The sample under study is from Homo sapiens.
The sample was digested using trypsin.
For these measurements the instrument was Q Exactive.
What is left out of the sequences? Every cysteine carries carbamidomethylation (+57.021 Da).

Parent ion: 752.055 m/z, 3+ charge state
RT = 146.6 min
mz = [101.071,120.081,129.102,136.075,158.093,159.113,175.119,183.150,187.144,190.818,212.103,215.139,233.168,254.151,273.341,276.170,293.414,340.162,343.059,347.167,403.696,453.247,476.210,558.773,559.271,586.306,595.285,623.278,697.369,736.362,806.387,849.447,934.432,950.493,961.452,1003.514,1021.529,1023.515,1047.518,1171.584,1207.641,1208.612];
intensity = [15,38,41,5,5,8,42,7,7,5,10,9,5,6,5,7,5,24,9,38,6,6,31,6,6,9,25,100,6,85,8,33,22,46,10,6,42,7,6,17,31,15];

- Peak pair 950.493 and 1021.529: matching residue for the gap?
  Spacing 71.036 -> alanine (A), residue mass 71.037.

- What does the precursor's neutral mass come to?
  Applying (m/z − 1.00728) × 3 yields 2253.143 Da.

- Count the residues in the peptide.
  The peptide is 20 residues long.

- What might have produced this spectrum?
  FKGFDPNQLSVATLLFEGDR, probability 0.99

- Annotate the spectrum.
  Imm-Q = 101.071, Imm-F = 120.081, y1-NH3 = 158.093, y1 = 175.119, internal TL-CO = 187.144, internal PN = 212.103, internal TL = 215.139, b2 = 276.170, internal PNQ = 340.162, y3 = 347.167, b7 2+ = 403.696, internal PNQL = 453.247, y4 = 476.210, b10-H2O 2+ = 558.773, b10-NH3 2+ = 559.271, b5 = 595.285, y5 = 623.278, y6 = 736.362, b7 = 806.387, y7 = 849.447, b8 = 934.432, y8 = 950.493, y9-H2O = 1003.514, y9 = 1021.529, b9 = 1047.518, y11 = 1207.641

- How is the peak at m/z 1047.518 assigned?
  m/z 1047.518 is b9: the first 9 residues (FKGFDPNQL), charge 1+.

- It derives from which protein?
  Alkyldihydroxyacetonephosphate synthase, peroxisomal (AGPS, O00116), residues 455 to 474.

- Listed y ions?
  y1, y3, y4, y5, y6, y7, y8, y9 and y11.